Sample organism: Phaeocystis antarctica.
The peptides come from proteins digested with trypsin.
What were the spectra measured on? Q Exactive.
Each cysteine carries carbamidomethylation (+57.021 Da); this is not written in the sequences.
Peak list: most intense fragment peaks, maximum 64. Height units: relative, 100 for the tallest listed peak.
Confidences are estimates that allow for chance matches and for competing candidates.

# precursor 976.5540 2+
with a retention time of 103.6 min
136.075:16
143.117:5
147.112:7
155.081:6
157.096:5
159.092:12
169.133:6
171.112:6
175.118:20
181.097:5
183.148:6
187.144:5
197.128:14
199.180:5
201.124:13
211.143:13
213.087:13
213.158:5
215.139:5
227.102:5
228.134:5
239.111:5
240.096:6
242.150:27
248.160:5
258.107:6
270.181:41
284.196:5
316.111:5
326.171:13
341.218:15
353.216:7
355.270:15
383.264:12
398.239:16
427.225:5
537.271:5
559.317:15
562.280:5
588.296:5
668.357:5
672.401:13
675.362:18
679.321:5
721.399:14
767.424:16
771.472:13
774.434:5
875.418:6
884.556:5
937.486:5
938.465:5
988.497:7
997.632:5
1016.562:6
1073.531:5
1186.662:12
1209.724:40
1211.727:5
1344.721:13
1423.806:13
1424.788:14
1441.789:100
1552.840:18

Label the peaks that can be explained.
- y1 +K, 147.112
- y2 +T, 248.160
- y5 +NEA, 562.280
- y6 +L, 675.362
- y7 +V, 774.434
- y9 +EL, 1016.562
- y11 +GI, 1186.662
- y13 +GT, 1344.721
- y14 +P, 1441.789
- y14^2+, 721.399
- b2 +VG, 157.096
- b3 +I, 270.181
- b4 +I, 383.264
- y15-NH3, 1552.840
- a4, 355.270
- internal-GII, 284.196

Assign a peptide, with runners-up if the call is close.
1. VGIIQPGTGIELVLNEATK (firm, 99%)

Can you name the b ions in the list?
b2, b3 and b4.